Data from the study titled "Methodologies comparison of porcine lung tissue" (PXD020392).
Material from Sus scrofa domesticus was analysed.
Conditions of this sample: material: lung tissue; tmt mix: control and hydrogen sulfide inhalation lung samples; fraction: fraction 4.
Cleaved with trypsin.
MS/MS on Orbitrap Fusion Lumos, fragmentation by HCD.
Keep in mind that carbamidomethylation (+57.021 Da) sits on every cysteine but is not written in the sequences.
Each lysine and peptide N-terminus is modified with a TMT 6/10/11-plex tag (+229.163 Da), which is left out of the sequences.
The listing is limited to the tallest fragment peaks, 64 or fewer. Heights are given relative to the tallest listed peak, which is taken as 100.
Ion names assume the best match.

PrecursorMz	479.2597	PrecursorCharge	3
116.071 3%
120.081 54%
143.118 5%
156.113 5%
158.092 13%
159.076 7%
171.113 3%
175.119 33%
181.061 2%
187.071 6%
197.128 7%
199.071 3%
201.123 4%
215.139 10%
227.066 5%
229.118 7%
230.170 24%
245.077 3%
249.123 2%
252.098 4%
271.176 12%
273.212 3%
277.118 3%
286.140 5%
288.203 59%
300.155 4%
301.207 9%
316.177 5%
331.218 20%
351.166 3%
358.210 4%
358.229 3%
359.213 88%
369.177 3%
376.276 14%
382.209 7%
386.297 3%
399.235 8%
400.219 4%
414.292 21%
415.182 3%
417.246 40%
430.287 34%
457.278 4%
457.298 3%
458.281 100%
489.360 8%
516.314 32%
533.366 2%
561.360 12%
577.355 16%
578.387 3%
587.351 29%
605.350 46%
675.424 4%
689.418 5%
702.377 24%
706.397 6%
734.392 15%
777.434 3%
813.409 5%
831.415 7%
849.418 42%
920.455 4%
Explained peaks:
- y1 +R, 175.12
- y2 +I, 288.20
- y3 +E, 417.25
- y4 +V, 516.31
- y5 +A, 587.35
- y6 +D, 702.38
- y7 +E, 831.42
- b1 +E, 359.21
- b2 +V, 458.28
- b3 +F, 605.35
- b4 +E, 734.39
- b5 +D, 849.42
- b6 +A, 920.46
- y1-NH3, 158.09
- y2-NH3, 271.18
- y3-H2O, 399.24
- y3-NH3, 400.22
- y7-H2O, 813.41
- a1, 331.22
- a2, 430.29
- a3, 577.36
- a4, 706.40
- internal AV-CO, 143.12
- internal DA-CO, 159.08
- internal AV, 171.11
- internal DA, 187.07
- internal VE-CO, 201.12
- internal ED-H2O, 227.07
- internal VE, 229.12
- internal ED, 245.08
- internal FE-CO, 249.12
- internal FE, 277.12
- internal DAV, 286.14
- internal AVE, 300.16
- internal EDAV, 415.18
- imm F, 120.08
- intact tag, 230.17
Top candidate: EVFEDAVEIR (very strong, 99%)
PTMs: only the fixed ones | Chemical formula: C61[13C]4H103N14[15N]O21 | Calculated monoisotopic mass: 1434.7557 Da | Backbone bonds with an ion: 9 of 9 | Measured neutral mass: 1434.757 Da | Residues whose order the peaks leave open: none